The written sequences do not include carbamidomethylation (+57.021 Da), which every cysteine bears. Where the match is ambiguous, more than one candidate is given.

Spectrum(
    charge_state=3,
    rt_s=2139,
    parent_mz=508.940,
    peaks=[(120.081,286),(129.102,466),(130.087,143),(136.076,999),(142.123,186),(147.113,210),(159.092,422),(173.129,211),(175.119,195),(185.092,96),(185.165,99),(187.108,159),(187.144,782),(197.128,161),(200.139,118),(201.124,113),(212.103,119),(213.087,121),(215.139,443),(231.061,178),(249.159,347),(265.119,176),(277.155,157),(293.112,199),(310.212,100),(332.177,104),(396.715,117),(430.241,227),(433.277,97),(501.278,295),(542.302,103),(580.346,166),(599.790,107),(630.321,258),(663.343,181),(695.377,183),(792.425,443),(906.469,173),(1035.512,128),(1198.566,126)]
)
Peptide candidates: unassigned
Measured neutral mass: 1523.798 Da

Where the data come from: Taxon: Bos taurus. Experimental condition: material: lens cortex (laser capture microdissected). Proteins were digested with trypsin. Instrument and fragmentation method: Q Exactive Plus, HCD.